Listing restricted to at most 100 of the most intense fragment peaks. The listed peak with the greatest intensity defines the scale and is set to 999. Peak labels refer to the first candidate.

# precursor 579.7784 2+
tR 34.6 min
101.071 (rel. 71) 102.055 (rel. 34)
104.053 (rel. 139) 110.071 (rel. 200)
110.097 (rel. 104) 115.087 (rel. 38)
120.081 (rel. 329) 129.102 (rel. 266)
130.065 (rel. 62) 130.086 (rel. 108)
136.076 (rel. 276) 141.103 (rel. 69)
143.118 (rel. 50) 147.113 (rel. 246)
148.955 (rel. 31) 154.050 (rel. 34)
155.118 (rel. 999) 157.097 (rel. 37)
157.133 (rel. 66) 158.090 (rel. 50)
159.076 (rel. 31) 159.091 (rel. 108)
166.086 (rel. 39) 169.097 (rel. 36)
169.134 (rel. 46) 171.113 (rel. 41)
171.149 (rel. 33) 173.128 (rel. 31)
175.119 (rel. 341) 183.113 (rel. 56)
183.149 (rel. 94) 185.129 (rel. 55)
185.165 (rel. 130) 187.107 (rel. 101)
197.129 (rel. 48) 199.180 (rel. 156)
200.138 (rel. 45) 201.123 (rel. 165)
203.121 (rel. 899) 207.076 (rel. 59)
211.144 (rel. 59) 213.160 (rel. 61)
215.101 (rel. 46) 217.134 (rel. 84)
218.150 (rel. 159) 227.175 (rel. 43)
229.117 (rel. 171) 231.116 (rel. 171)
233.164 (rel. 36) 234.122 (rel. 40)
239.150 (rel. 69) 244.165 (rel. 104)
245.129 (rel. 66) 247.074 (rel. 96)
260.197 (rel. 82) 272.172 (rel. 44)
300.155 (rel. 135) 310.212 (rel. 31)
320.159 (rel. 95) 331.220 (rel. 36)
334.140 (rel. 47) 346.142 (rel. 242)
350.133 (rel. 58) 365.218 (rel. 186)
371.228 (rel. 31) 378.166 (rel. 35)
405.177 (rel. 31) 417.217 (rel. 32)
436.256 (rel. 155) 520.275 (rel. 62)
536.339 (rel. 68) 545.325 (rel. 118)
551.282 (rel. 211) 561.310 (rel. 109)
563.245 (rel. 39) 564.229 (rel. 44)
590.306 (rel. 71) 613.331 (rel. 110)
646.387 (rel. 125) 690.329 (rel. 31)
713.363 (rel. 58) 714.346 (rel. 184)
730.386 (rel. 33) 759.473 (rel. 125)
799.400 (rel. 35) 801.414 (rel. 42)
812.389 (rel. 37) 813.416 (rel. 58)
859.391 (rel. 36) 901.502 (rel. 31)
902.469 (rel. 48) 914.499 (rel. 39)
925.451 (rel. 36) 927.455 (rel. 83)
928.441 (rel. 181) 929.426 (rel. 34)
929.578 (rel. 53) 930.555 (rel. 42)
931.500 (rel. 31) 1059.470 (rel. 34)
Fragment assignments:
m/z 104.053: M immonium
m/z 120.081: F immonium
m/z 129.102: y1-H2O
m/z 130.086: y1-NH3
m/z 136.076: Y immonium
m/z 147.113: y1
m/z 200.138: y2-H2O
m/z 201.123: y2-NH3
m/z 203.121: a2
m/z 218.150: y2
m/z 231.116: b2
m/z 334.140: int(N[+0.9840]AF)
m/z 346.142: b3
m/z 350.133: int(YN[+0.9840]A)
m/z 365.218: y3
m/z 378.166: int(DVY)
m/z 405.177: int(N[+0.9840]AFA)
m/z 436.256: y4
m/z 551.282: y5
m/z 714.346: y6
m/z 813.416: y7
m/z 928.441: y8
Possible identities:
1. VMDVYN[+0.9840]AFAK [99%]
Mods: deamidation on N6
Molecular formula: C53H79N11O16S
Monoisotopic mass: 1157.5427 Da
Intensity explained: 40%
Bonds covered: 8 of 9
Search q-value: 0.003
Protein match: Peridinin-chlorophyll a-binding protein (PCP, A0A2U8YM09)
Protein positions: 319-328
Measured neutral mass: 1157.542 Da
Order not shown by the fragments: V1-M2

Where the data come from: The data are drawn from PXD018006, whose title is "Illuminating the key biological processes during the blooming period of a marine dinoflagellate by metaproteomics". Sample: Prorocentrum donghaiense. Experimental condition: material: cells (field phytoplankton); setting: coastal sea, dinoflagellate bloom area; extract: tryptic peptides, high-pH reversed-phase fraction. The sample was digested using trypsin. Which instrument and fragmentation? Q Exactive HF and HCD.